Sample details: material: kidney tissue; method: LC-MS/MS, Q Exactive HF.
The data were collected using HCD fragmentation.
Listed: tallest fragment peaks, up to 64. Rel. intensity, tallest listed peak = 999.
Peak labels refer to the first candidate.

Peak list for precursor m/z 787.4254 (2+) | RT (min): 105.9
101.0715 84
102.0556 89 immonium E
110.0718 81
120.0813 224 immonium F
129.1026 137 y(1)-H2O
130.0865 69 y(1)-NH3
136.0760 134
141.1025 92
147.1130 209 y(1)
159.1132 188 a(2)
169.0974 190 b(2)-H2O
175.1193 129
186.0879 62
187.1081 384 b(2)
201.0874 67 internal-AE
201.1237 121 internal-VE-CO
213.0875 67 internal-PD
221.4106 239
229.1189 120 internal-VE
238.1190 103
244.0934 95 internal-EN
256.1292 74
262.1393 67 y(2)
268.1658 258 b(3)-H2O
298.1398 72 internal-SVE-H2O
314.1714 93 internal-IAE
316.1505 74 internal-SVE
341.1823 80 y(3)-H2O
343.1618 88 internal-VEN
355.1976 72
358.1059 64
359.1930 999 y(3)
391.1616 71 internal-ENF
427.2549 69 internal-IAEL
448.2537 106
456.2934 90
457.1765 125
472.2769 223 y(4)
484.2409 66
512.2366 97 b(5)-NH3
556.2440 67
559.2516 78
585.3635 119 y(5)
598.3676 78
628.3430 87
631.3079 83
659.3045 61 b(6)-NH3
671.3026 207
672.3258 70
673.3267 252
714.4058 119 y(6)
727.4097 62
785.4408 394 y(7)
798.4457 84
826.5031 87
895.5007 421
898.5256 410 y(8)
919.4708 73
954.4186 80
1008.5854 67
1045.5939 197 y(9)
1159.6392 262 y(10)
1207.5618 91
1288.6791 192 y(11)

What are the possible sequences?
VSVENFIAELLPDK
Probability correct: 0.99
Also possible: none close

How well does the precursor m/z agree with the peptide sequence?
The m/z should be 787.4272 in theory, so the error is -2.3 ppm.

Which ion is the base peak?
m/z: 359.1930 | Ion: y(3) | Description: the last 3 residues (PDK), charge 1+